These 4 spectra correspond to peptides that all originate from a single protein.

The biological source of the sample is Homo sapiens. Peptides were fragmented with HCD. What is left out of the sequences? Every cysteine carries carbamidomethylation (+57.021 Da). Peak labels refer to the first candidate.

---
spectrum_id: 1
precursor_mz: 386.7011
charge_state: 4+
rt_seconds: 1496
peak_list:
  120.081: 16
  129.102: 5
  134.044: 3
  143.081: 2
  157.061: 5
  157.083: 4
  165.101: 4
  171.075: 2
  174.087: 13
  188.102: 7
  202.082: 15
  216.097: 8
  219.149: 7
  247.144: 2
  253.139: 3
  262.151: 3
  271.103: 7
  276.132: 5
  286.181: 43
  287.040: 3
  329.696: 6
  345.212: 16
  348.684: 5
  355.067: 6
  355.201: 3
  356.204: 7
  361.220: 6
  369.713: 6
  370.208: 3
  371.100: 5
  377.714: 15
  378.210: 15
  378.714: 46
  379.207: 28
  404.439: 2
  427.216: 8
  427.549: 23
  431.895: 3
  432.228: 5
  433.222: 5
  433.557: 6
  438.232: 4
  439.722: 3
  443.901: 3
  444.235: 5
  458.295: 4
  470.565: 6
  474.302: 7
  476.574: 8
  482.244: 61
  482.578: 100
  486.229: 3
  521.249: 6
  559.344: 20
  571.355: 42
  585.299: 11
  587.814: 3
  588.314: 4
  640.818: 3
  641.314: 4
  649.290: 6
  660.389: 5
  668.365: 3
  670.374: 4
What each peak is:
- y1, 134.044
- y2, 271.103
- y4, 486.229
- y5, 649.290
- y7²⁺, 439.722
- y8²⁺, 521.249
- y9²⁺, 585.299
- y10³⁺, 433.222
- y11³⁺, 482.244
- b2, 247.144
- y10-NH3²⁺, 640.818
- a2, 219.149
- imm(F), 120.081
- y10³⁺ isotope, 433.557
- y11³⁺ isotope, 482.578
- y10-NH3²⁺ isotope, 641.314
Call: VFQKYTKYSKHD
Assignment confidence: 99%

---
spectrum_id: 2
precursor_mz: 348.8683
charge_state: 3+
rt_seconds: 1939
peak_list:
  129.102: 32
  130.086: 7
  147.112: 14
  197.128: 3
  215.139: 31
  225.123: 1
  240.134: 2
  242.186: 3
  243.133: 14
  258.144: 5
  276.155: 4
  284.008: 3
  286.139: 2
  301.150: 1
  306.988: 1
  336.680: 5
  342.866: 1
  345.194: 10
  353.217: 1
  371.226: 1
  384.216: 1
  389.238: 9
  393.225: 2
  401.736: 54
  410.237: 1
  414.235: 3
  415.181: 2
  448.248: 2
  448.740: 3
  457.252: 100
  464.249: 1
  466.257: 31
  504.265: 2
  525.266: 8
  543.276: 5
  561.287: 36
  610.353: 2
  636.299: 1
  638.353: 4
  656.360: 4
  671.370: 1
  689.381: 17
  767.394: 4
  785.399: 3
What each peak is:
- y1, 147.112
- y2, 276.155
- y3, 389.238
- y4, 504.265
- y5, 561.287
- y6, 689.381
- y6²⁺, 345.194
- y7²⁺, 401.736
- y8²⁺, 466.257
- b2, 243.133
- b6, 656.360
- y1-H2O, 129.102
- y1-NH3, 130.086
- y2-H2O, 258.144
- y3-H2O, 371.226
- y5-H2O, 543.276
- y6-H2O, 671.370
- y6-NH3²⁺, 336.680
- y7-NH3²⁺, 393.225
- y8-H2O²⁺, 457.252
- b2-H2O, 225.123
- b6-H2O, 638.353
- a2, 215.139
- precursor-H2O³⁺, 342.866
- int. LK, 242.186
- int. GDI, 286.139
- int. KGD, 301.150
- int. LKGD, 414.235
- int. GDIE, 415.181
Call: LELKGDIEK
Assignment confidence: 99%

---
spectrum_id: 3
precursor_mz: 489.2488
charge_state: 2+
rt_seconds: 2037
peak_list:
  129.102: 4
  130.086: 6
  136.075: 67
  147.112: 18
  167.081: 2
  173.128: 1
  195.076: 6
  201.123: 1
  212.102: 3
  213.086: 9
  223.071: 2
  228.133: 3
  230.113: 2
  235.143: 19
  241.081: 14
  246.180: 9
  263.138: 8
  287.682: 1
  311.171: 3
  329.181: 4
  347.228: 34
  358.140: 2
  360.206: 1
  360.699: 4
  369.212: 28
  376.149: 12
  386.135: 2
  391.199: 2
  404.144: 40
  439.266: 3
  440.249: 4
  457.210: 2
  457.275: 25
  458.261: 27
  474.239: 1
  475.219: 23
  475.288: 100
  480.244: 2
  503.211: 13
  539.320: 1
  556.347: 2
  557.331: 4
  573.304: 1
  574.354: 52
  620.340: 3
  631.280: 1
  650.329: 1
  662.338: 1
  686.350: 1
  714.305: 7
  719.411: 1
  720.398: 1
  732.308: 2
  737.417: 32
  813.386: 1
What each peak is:
- y1, 147.112
- y2, 246.180
- y3, 347.228
- y4, 475.288
- y5, 574.354
- y5²⁺, 287.682
- y6, 737.417
- y6²⁺, 369.212
- b2, 241.081
- b3, 404.144
- b4, 503.211
- y1-H2O, 129.102
- y1-NH3, 130.086
- y4-H2O, 457.275
- y4-NH3, 458.261
- y5-H2O, 556.347
- y5-NH3, 557.331
- y6-H2O, 719.411
- y6-NH3, 720.398
- y6-H2O²⁺, 360.206
- y6-NH3²⁺, 360.699
- b2-H2O, 223.071
- b3-H2O, 386.135
- b6-H2O, 714.305
- a2, 213.086
- a3, 376.149
- a4, 475.219
- precursor-H2O²⁺, 480.244
- int. TV-CO, 173.128
- int. TV, 201.123
- int. QT-H2O, 212.102
- int. VQ, 228.133
- int. QT, 230.113
- int. YV-CO, 235.143
- int. YV, 263.138
- int. VQT-H2O, 311.171
- int. VQT, 329.181
- int. YVQ, 391.199
- imm(Y), 136.075
Call: [Gln->pyro-Glu]-QEYVQTVK
Assignment confidence: 99%

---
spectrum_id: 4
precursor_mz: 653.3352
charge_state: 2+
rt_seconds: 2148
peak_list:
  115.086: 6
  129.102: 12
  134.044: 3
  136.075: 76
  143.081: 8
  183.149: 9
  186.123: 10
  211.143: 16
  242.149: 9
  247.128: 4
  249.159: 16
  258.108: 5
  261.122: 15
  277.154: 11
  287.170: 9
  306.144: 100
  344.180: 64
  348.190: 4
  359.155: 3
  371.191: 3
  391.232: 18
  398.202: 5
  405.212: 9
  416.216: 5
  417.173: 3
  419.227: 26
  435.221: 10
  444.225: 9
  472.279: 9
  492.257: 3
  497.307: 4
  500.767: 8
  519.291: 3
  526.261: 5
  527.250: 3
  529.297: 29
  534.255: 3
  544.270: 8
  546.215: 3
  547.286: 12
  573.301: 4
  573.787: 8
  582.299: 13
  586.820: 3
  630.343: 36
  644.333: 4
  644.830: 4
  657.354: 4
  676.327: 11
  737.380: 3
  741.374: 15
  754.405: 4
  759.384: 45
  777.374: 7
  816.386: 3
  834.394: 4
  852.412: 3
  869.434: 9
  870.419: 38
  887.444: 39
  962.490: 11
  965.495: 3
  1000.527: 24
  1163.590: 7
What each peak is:
- y1, 134.044
- y2, 247.128
- y3, 344.180
- y4, 472.279
- y5, 529.297
- y6, 630.343
- y7, 759.384
- y8, 887.444
- y8²⁺, 444.225
- y9, 1000.527
- y9²⁺, 500.767
- y10, 1163.590
- y10²⁺, 582.299
- b2, 143.081
- b3, 306.144
- b4, 419.227
- b5, 547.286
- b6, 676.327
- b7, 777.374
- b8, 834.394
- b9, 962.490
- b11²⁺, 586.820
- y7-H2O, 741.374
- y7-H2O²⁺, 371.191
- y8-H2O, 869.434
- y8-NH3, 870.419
- y8-H2O²⁺, 435.221
- y9-NH3²⁺, 492.257
- y10-NH3²⁺, 573.787
- b8-H2O, 816.386
- a2, 115.086
- a4, 391.232
- a5, 519.291
- precursor-H2O²⁺, 644.333
- int. PL-CO, 183.149
- int. GK, 186.123
- int. PL, 211.143
- int. LQ, 242.149
- int. YL-CO, 249.159
- int. QE, 258.108
- int. YL, 277.154
- int. TGK, 287.170
- int. AYL, 348.190
- int. QET, 359.155
- int. YLQ, 405.212
- int. YLQE, 534.255
- imm(Y), 136.075
- precursor-H2O²⁺ isotope, 644.830
Call: AAYLQETGKPLD
Assignment confidence: 99%

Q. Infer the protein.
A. Annexin A1 (ANXA1, P04083).

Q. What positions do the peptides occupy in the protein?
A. QEYVQTVK (19-26), AAYLQETGKPLD (82-93), VFQKYTKYSKHD (236-247), LELKGDIEK (254-262).

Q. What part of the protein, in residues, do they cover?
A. 41 of 346 residues, which is 12%.